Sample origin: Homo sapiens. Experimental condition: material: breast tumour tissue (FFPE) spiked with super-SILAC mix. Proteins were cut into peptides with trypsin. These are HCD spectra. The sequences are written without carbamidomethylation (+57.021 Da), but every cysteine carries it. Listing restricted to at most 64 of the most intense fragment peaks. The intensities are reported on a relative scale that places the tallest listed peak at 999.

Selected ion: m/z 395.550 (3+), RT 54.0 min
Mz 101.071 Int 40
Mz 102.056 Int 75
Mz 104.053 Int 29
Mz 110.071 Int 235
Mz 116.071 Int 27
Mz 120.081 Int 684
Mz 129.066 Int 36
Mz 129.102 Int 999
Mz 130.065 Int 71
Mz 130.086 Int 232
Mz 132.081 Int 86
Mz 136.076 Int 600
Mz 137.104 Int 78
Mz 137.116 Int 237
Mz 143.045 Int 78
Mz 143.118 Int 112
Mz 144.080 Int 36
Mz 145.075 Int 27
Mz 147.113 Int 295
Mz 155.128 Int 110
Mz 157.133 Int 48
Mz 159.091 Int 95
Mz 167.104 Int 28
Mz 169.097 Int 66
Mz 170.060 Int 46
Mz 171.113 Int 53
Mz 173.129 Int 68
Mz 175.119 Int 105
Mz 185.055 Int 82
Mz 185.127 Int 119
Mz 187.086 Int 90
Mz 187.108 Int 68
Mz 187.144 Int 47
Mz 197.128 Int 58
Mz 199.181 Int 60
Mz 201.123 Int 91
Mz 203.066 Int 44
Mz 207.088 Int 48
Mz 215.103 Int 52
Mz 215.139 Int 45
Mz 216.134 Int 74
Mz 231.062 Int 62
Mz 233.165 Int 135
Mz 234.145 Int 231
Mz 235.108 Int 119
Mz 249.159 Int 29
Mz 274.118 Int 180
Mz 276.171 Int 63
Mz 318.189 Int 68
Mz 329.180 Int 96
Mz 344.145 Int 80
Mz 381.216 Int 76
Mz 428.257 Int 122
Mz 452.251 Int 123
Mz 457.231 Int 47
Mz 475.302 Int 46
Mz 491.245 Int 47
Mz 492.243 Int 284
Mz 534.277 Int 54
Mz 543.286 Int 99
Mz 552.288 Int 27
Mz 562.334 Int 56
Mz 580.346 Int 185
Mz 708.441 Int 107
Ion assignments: y1 +K (147.113), y2 +S (234.145), y3 +F (381.216), y4 +A (452.251), y5 +K (580.346), y6 +K (708.441), y7^2 +F (428.257), y9^2 +DD (543.286), b2 +VD (215.103), y1-H2O (129.102), y1-NH3 (130.086), y2-H2O (216.134), y5-H2O (562.334), y9-H2O^2 (534.277), a2 (187.108), int(FKKA) (475.302), immonium F (120.081)
Leading candidate: VDDFKKAFSK
Confidence: 0.99
Modified residues: none
Molecular formula: C55H85N13O16
Share of listed intensity explained: 45%
Cleavages seen: 9 of 9
Organism: Homo sapiens
Observed mass: 1183.628 Da
Residues the ladder does not order: none